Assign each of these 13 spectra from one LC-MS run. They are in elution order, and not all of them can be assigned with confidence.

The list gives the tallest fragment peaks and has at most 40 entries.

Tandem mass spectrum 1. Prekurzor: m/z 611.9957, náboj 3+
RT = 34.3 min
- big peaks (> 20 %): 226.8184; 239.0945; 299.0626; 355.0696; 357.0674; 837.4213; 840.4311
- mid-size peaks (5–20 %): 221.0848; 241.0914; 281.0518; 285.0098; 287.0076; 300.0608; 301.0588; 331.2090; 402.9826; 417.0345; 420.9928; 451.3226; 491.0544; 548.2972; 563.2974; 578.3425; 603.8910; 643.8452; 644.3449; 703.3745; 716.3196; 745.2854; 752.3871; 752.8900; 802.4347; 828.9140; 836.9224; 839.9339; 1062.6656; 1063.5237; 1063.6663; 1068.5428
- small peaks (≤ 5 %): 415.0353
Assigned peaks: 331.2090: y3 +VGR, 703.3745: y7, 802.4347: y8 +V, 643.8452: y12^2, 548.2972: b2 +(+304.21)-QD, 752.3871: b11^2, 644.3449: y12^2 iso1, 752.8900: b11^2 iso1
Candidate: (+304.21)-QDRQEAVATAEVGR (very likely)
Modified residues: a TMTpro tag on the N-terminus; Elemental formula: C69[13C]7H129N23[15N]2O27; Explained intensity: 9%; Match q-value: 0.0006

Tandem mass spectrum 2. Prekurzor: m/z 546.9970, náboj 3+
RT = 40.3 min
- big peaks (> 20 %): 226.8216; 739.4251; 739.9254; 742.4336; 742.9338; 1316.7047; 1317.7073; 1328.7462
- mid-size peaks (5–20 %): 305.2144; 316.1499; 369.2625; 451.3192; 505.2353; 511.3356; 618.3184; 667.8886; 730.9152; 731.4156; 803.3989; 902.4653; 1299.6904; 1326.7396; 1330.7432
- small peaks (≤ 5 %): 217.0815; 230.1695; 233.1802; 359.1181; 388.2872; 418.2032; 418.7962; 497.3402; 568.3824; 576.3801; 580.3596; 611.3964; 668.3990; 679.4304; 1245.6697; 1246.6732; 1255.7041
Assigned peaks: 418.2032: y4, 505.2353: y5 +S, 618.3184: y6 +L, 803.3989: y8 +GQ, 902.4653: y9 +V, 369.2625: b1^2 +(+304.21)-K(+304.21), 418.7962: b2^2 +V, 511.3356: b4^2 +GQ, 611.3964: b6^2 +LS, 305.2144: cleaved tag
Candidate: (+304.21)-K(+304.21)VGQLSGGER (very likely)
Modified residues: a TMTpro tag on the N-terminus and a TMTpro tag on K1; Elemental formula: C58[13C]14H125N17[15N]4O21; Explained intensity: 13%; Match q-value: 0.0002

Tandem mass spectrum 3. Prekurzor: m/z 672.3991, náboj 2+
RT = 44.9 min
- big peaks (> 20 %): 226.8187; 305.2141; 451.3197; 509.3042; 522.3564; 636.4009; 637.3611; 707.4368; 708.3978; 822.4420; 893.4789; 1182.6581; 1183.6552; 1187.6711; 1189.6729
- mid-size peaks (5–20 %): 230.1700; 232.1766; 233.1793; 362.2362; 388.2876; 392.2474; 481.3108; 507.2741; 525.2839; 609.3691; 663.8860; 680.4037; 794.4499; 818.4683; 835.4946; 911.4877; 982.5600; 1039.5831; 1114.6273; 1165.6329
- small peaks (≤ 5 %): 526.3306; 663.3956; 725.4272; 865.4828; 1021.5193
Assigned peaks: 451.3197: y1 +K(+304.21), 522.3564: y2 +A, 636.4009: y3 +N, 707.4368: y4 +A, 835.4946: y5 +Q, 982.5600: y6 +F, 362.2362: b1 +(+304.21)-G, 509.3042: b2 +F, 637.3611: b3 +Q, 708.3978: b4 +A, 822.4420: b5 +N, 893.4789: b6 +A, 818.4683: y5-NH3, 481.3108: a2, 609.3691: a3, 680.4037: a4, 794.4499: a5, 865.4828: a6, 663.3956: precursor-H2O^2, 663.8860: precursor-NH3^2, 305.2141: cleaved tag
Candidate: (+304.21)-GFQANAK(+304.21) (near certain)
Modified residues: a TMTpro tag on the N-terminus and a TMTpro tag on K7; Elemental formula: C48[13C]14H100N12[15N]4O16; Explained intensity: 46%; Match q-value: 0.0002

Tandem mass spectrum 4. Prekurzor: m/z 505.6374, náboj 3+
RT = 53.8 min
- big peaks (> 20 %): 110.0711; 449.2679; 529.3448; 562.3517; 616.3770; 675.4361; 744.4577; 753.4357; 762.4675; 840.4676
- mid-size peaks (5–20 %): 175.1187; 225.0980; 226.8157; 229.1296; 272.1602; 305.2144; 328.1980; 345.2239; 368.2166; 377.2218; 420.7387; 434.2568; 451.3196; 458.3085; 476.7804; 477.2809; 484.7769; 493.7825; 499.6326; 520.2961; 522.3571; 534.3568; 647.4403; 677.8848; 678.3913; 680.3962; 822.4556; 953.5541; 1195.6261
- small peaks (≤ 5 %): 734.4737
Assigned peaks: 175.1187: y1 +R, 345.2239: y3 +VA, 458.3085: y4 +I, 529.3448: y5 +A, 616.3770: y6 +S, 753.4357: y7 +H, 377.2218: y7^2, 840.4676: y8 +S, 420.7387: y8^2, 953.5541: y9 +L, 477.2809: y9^2, 449.2679: b2 +(+304.21)-GS, 562.3517: b3 +L, 675.4361: b4 +L, 762.4675: b5 +S, 493.7825: b7^2 +HS, 229.1296: y2-NH3, 328.1980: y3-NH3, 368.2166: y7-H2O^2, 822.4556: y8-H2O, 744.4577: b5-H2O, 484.7769: b7-H2O^2, 520.2961: b8-H2O^2, 534.3568: a3, 647.4403: a4, 734.4737: a5, 499.6326: precursor-H2O^3, 225.0980: int(SH), 272.1602: int(SAI), 110.0711: immonium H, 305.2144: cleaved tag
Candidate: (+304.21)-GSLLSHSAIVAR (near certain)
Modified residues: a TMTpro tag on the N-terminus; Elemental formula: C60[13C]7H116N18[15N]2O19; Explained intensity: 89%; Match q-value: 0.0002

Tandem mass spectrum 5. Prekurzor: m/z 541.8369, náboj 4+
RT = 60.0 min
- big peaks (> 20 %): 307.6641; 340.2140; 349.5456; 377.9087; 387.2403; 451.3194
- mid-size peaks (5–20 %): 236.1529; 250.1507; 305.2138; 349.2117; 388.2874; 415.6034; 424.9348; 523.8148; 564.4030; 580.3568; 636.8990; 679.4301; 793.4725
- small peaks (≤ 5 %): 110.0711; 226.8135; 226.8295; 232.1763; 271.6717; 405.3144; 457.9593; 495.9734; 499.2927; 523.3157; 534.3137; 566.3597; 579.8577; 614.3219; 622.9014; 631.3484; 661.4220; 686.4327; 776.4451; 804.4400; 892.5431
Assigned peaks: 451.3194: y1 +K(+304.21), 564.4030: y2 +L, 679.4301: y3 +D, 793.4725: y4 +N, 892.5431: y5 +V, 499.2927: b2 +(+304.21)-GH, 250.1507: b2^2, 614.3219: b3 +D, 307.6641: b3^2, 523.8148: b4^2 +K(+304.21), 349.5456: b4^3, 580.3568: b5^2 +L, 387.2403: b5^3, 636.8990: b6^2 +L, 424.9348: b6^3, 686.4327: b7^2 +V, 457.9593: b7^3, 495.9734: b8^3 +N, 534.3137: b9^3 +D, 661.4220: y3-H2O, 776.4451: y4-NH3, 110.0711: immonium H, 305.2138: cleaved tag
Candidate: (+304.21)-GHDK(+304.21)LLVNDLK(+304.21) (near certain)
Modified residues: a TMTpro tag on the N-terminus, a TMTpro tag on K4 and a TMTpro tag on K11; Elemental formula: C79[13C]21H169N19[15N]6O26; Explained intensity: 75%; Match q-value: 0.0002

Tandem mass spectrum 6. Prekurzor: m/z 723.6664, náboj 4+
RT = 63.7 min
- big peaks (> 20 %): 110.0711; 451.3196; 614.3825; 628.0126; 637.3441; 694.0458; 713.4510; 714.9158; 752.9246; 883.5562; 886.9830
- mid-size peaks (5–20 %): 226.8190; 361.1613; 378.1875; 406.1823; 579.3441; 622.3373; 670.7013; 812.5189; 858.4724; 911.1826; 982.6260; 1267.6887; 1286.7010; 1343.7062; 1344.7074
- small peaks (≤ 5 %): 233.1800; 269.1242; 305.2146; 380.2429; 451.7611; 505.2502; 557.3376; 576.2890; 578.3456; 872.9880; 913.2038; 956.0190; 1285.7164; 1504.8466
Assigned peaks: 451.3196: y1 +K(+304.21), 614.3825: y2 +Y, 713.4510: y3 +V, 812.5189: y4 +V, 883.5562: y5 +A, 982.6260: y6 +V, 380.2429: b4^2, 557.3376: b8^2, 1504.8466: b11 +IYD, 752.9246: b11^2, 858.4724: b13^2 +PN, 886.9830: b14^2 +G, 637.3441: b15^3 +H, 694.0458: b17^3 +VA, 269.1242: int(PNG), 406.1823: int(PNGH), 505.2502: int(PNGHV), 576.2890: int(PNGHVA), 110.0711: immonium H, 305.2146: cleaved tag
Candidate: (+304.21)-QGIRPGTVIYDPNGHVAVVYK(+304.21) (near certain)
Modified residues: a TMTpro tag on the N-terminus and a TMTpro tag on K21; Elemental formula: C120[13C]14H213N31[15N]4O35; Explained intensity: 65%; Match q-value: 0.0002

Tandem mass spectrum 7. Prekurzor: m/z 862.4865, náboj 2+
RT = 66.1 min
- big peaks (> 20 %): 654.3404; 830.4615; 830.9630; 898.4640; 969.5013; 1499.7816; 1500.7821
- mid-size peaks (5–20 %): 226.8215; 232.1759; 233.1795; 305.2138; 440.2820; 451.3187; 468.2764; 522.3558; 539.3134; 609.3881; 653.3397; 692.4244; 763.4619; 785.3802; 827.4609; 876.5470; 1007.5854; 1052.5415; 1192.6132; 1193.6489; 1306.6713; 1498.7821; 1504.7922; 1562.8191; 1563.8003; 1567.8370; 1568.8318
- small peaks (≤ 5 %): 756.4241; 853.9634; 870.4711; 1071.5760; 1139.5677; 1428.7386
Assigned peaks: 1192.6132: y11, 1306.6713: y12 +N, 853.9634: precursor-NH3^2, 305.2138: cleaved tag
Candidate: (+304.21)-INGITSPNAYTLR (toss-up)
Further peaks fit a co-eluting peptide: (+304.21)-YADMLAM(+15.99)SAK(+304.21)/2 at m/z 862.96, with 451.3187: y1, 522.3558: y2, 539.3134: b2, 609.3881: y3, 654.3404: b3, 756.4241: y4, 785.3802: b4, 827.4609: y5, 898.4640: b5, 969.5013: b6

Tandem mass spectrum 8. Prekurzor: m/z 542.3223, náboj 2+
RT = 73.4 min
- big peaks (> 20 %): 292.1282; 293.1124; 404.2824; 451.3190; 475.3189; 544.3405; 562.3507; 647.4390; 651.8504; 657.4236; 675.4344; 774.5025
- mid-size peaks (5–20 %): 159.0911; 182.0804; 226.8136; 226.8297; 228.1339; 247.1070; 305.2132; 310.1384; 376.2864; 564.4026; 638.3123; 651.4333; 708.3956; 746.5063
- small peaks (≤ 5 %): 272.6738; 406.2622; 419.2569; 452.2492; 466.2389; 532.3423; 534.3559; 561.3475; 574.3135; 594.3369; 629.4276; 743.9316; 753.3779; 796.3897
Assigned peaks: 182.0804: y1 +Y, 310.1384: y2 +Q, 404.2824: b1 +(+304.21)-V, 475.3189: b2 +A, 562.3507: b3 +S, 675.4344: b4 +L, 774.5025: b5 +V, 292.1282: y2-H2O, 293.1124: y2-NH3, 544.3405: b3-H2O, 657.4236: b4-H2O, 376.2864: a1, 534.3559: a3, 647.4390: a4, 746.5063: a5, 228.1339: int(VQ), 305.2132: cleaved tag
Candidate: (+304.21)-VASLVQY (near certain)
Modified residues: a TMTpro tag on the N-terminus; Elemental formula: C44[13C]7H83N9[15N]2O14; Explained intensity: 72%; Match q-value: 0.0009

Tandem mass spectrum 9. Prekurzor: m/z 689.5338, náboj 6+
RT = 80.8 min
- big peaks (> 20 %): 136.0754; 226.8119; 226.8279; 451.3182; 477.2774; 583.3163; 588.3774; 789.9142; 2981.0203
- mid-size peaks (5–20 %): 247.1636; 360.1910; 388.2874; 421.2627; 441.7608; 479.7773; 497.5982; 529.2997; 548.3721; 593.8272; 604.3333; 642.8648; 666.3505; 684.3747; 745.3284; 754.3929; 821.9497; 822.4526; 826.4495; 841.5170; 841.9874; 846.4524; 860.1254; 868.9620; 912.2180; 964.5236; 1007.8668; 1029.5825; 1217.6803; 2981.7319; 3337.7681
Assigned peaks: 451.3182: y1 +K(+304.21), 588.3774: y2 +H, 841.5170: y5 +PGV, 421.2627: y5^2, 529.2997: y7^2 +ES, 642.8648: y9^2 +VQ, 868.9620: y13^2, 441.7608: b6^2, 477.2774: b7^2 +A, 583.3163: b9^2 +PD, 754.3929: b13^2, 789.9142: b14^2 +A, 846.4524: b15^2 +I, 666.3505: b11-H2O^2, 360.1910: int(PVY), 136.0754: immonium Y
Candidate: (+304.21)-AIHAGQAPDPSTGAIMTPVYLTSTYVQESPGVHK(+304.21) (very likely)
Modified residues: a TMTpro tag on the N-terminus and a TMTpro tag on K34; Elemental formula: C172[13C]14H293N43[15N]4O56S; Explained intensity: 47%; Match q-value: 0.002

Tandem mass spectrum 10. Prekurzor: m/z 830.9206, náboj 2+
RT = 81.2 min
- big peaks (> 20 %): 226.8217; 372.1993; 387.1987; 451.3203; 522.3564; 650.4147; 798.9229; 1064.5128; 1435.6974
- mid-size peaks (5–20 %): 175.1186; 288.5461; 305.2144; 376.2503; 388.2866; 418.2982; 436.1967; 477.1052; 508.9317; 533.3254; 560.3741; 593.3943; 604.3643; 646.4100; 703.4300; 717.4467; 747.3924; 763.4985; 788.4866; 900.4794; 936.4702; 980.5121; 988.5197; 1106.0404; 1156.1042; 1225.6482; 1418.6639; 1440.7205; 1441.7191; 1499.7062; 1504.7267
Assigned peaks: 175.1186: y1 +R, 436.1967: y3 +M(+15.99)N, 418.2982: b1 +(+304.21)-L, 533.3254: b2 +D, 646.4100: b3 +L, 703.4300: b4 +G, 1225.6482: b8, 372.1993: y3-CH4SO, 1064.5128: y9-CH4SO, 798.9229: precursor-CH4SO^2, 305.2144: cleaved tag
Candidate: (+304.21)-LDLGMYLDM(+15.99)NR (very likely)
Modified residues: a TMTpro tag on the N-terminus and oxidation on M9; Elemental formula: C65[13C]7H118N16[15N]2O22S2; Explained intensity: 34%; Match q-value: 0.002

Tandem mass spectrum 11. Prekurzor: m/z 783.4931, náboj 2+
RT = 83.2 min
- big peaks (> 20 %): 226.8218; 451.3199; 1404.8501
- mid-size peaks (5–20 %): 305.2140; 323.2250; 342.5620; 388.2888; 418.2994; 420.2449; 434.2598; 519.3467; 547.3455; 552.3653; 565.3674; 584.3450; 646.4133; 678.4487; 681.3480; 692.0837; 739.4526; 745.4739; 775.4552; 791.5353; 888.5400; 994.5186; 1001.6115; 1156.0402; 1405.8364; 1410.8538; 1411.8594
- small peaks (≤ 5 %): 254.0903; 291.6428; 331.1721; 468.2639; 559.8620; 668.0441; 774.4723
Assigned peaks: 451.3199: y1 +K(+304.21), 565.3674: y2 +N, 678.4487: y3 +L, 791.5353: y4 +L, 434.2598: b1 +(+304.21)-E, 547.3455: b2 +L, 646.4133: b3 +V, 775.4552: b4 +E, 888.5400: b5 +L, 519.3467: a2, 305.2140: cleaved tag
Candidate: (+304.21)-ELVELLNK(+304.21) (likely) / (+304.21)-ELVEILNK(+304.21) (long shot)
I/L variants: identical fragment masses.

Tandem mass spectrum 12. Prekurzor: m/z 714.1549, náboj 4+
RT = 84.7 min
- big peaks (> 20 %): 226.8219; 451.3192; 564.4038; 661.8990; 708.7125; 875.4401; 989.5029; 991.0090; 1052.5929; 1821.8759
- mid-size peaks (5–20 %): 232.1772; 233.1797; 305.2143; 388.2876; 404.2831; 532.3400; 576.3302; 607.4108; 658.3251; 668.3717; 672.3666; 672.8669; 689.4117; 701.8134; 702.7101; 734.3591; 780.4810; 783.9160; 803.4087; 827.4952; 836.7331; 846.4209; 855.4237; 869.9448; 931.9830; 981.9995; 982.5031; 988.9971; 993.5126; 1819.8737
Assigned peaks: 451.3192: y1 +K(+304.21), 564.4038: y2 +L, 734.3591: b4, 672.3666: b10^2, 803.4087: b12^2 +FD, 875.4401: b14^2 +SG, 931.9830: b15^2 +I, 988.9971: b17^2 +GG, 305.2143: cleaved tag, 672.8669: b10^2 iso1, 989.5029: b17^2 iso1
Candidate: (+304.21)-ADQDSRPIGVFDSGIGGLTVLK(+304.21) (very likely)
Modified residues: a TMTpro tag on the N-terminus and a TMTpro tag on K22; Elemental formula: C114[13C]14H211N29[15N]4O39; Explained intensity: 33%; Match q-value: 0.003

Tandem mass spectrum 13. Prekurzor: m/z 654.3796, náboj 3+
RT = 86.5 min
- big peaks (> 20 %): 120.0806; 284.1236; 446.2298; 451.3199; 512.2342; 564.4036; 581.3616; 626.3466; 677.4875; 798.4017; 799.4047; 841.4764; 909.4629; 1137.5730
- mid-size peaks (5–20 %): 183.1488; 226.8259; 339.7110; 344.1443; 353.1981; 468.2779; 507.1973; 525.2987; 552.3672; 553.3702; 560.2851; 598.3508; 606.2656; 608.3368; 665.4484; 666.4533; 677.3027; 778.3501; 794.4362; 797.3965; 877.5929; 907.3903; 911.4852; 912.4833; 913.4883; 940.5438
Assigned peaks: 451.3199: y1 +K(+304.21), 564.4036: y2 +I, 677.4875: y3 +L, 468.2779: b1 +(+304.21)-Y, 525.2987: b2 +G, 626.3466: b3 +T, 794.4362: b5 +PA, 909.4629: b6 +D, 1137.5730: b8 +ID, 608.3368: b3-H2O, 598.3508: a3, 284.1236: int(PAD), 344.1443: int(DID), 512.2342: int(PADID), 120.0806: immonium F
Candidate: (+304.21)-YGTPADIDFLIK(+304.21) (near certain)
Modified residues: a TMTpro tag on the N-terminus and a TMTpro tag on K12; Elemental formula: C80[13C]14H147N15[15N]4O25; Explained intensity: 62%; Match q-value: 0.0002
Further peaks fit a co-eluting peptide: (+304.21)-YIPYVIETAVGC(+57.02)DR/3 at m/z 654.01, with 507.1973: y4, 581.3616: b2, 606.2656: y5, 677.3027: y6, 778.3501: y7, 841.4764: b4, 907.3903: y8, 940.5438: b5

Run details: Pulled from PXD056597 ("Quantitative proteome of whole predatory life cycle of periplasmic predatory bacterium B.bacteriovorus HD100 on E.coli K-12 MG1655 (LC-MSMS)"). The sample analysed here came from Bdellovibrio bacteriovorus HD100. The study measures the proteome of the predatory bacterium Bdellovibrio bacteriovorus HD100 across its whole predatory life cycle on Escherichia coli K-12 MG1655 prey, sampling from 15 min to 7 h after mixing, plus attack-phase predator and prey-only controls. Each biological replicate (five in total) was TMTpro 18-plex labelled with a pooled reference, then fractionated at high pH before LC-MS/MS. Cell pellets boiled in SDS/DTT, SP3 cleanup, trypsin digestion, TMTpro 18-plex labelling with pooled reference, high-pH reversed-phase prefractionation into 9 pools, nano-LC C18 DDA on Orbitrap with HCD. The proteins underwent trypsin digestion. Instrument used: Orbitrap Fusion Lumos.